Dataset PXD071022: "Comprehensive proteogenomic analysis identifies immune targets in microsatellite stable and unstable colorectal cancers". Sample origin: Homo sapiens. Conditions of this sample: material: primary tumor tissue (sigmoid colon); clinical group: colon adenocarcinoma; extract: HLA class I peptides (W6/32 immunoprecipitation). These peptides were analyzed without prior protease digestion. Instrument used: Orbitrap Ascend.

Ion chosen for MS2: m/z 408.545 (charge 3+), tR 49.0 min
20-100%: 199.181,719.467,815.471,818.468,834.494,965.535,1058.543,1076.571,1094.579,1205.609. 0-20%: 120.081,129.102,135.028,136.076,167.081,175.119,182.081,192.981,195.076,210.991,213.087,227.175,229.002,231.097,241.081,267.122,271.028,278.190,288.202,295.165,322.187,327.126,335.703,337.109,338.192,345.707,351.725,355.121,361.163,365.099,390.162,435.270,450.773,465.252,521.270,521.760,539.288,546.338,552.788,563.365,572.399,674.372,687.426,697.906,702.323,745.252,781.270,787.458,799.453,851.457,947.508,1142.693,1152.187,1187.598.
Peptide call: EEMDRKLRF (0.99)
Mods: none; Elemental formula: C52H86N16O16S; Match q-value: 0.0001; Protein match: V-type proton ATPase 116 kDa subunit a 1 (ATP6V0A1, Q93050); Taxon: Homo sapiens; Measured neutral mass: 1222.613 Da
What each peak is:
- y2, 322.187
- y3, 435.270
- y4, 563.365
- y5, 719.467
- y6, 834.494
- y7, 965.535
- y8, 1094.579
- b8, 1058.543
- y4-NH3, 546.338
- y5-NH3^2+, 351.725
- y8-H2O, 1076.571
- b2-H2O, 241.081
- a2, 231.097
- imm. F, 120.081